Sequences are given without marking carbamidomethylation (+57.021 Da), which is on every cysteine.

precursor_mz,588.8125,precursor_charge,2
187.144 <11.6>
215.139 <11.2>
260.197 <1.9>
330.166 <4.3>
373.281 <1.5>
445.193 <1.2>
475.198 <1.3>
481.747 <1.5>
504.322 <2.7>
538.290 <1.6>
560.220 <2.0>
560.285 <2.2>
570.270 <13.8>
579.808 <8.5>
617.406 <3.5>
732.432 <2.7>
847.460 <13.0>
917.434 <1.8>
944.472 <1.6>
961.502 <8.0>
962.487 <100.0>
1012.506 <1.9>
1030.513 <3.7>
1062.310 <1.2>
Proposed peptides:
1. LTDDIIN[Deamidated]MIK - 0.85
2. something else - 0.15
Elemental formula: C51H89N11O18S; Calculated mass: 1175.6108 Da; Error: -0.3 ppm; Protein match: Phage-associated terminase large subunit (NCTC5664_02820, A0A380E0D9); Residues: 2-11; Protein's organism: Staphylococcus aureus; Observed mass: 1175.610 Da; Residues whose order the peaks leave open: L1-T2, I5-M8
Annotation:
187.144 <11.6> [a2]
215.139 <11.2> [b2]
260.197 <1.9> [y2]
330.166 <4.3> [b3]
373.281 <1.5> [none]
445.193 <1.2> [b4]
475.198 <1.3> [none]
481.747 <1.5> [y8^2+]
504.322 <2.7> [none]
538.290 <1.6> [none]
560.220 <2.0> [none]
560.285 <2.2> [none]
570.270 <13.8> [none]
579.808 <8.5> [prec-18^2+]
617.406 <3.5> [none]
732.432 <2.7> [y6]
847.460 <13.0> [y7]
917.434 <1.8> [b8]
944.472 <1.6> [y8-18]
961.502 <8.0> [none]
962.487 <100.0> [y8]
1012.506 <1.9> [b9-18]
1030.513 <3.7> [b9]
1062.310 <1.2> [none]

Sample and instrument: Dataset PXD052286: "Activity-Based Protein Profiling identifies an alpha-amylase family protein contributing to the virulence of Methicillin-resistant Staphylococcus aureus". Source organism: Staphylococcus aureus. Experimental condition: strain: USA300 JE2; material: cells; medium: tryptic soy agar with 100 mM MgCl2; time: 24 h growth; extract: streptavidin enrichment of probe-labelled proteins. Digestion: trypsin. Measured on LTQ Orbitrap (CID).